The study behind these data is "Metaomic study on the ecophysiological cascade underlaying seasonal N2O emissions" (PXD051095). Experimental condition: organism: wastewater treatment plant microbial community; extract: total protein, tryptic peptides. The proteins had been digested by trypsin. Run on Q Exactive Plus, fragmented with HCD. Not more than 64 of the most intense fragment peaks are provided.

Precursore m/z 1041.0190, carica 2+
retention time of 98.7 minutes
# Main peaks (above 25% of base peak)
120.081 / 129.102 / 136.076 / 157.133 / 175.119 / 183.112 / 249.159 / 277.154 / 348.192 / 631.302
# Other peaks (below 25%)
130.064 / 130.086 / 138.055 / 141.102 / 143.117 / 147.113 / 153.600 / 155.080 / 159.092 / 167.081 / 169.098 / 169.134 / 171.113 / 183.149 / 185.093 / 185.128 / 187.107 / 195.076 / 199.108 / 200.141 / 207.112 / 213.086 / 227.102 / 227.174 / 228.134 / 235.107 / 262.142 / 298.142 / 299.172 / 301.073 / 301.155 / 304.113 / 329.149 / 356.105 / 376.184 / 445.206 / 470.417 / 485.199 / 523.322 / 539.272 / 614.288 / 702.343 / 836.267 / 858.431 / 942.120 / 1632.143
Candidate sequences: {"LYAINPEAGFFGVAPGTNDK": "90%"}
Modifications: none; Monoisotopic mass: 2080.0266 Da; Precursor mass error: -1.5 ppm; Cleavages seen: 8 of 19; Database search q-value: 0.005; Stretches of unproven order: L1-Y2, I4-F11, G12-V13, P15-T17
Peak assignments:
120.081 Imm-F
129.102 y1-H2O
130.086 y1-NH3
136.076 Imm-Y
141.102 int AP-CO
143.117 int VA-CO
147.113 y1
155.080 int PG
157.133 int AI-CO
169.098 int AP
171.113 int VA
185.128 int AI
199.108 int PE-CO
200.141 int IN-CO
207.112 int YA-CO
227.102 int PE
228.134 int IN
235.107 int YA
249.159 a2
262.142 y2
277.154 b2
298.142 int PEA
299.172 int AIN
348.192 b3
376.184 y3
485.199 int PGTND
631.302 y6
702.343 y7
858.431 y9